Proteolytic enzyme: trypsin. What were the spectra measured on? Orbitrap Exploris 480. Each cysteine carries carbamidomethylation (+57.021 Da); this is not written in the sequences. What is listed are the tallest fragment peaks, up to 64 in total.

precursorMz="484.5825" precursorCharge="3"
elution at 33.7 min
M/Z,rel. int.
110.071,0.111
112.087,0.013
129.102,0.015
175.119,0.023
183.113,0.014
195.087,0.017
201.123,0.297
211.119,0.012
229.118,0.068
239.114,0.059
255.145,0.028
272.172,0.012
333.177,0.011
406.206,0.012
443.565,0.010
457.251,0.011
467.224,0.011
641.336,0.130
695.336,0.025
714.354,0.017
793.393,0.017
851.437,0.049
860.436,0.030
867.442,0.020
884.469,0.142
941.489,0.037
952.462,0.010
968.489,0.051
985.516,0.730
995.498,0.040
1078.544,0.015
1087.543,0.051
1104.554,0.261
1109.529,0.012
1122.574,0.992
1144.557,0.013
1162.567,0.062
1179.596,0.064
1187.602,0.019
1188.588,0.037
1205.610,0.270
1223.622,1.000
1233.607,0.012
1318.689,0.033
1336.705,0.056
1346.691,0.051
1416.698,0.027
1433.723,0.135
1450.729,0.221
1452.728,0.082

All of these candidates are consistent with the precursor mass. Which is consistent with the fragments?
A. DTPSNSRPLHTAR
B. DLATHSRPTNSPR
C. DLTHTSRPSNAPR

C

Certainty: high
Fragment assignments: 110.071: imm(H) | 112.087: imm(R-NH3) | 175.119: y1 | 201.123: a2 | 211.119: int(TH-CO) | 229.118: b2 | 239.114: int(TH) | 255.145: y2-NH3 | 272.172: y2 | 406.206: b7++ | 457.251: y4 | 467.224: b4 | 641.336: y6 | 793.393: b7-H2O | 867.442: y8-NH3 | 884.469: y8 | 968.489: y9-NH3 | 985.516: y9 | 995.498: b9 | 1104.554: y10-H2O | 1109.529: b10 | 1122.574: y10 | 1162.567: b11-H2O | 1205.610: y11-H2O | 1223.622: y11 | 1318.689: y12-H2O | 1336.705: y12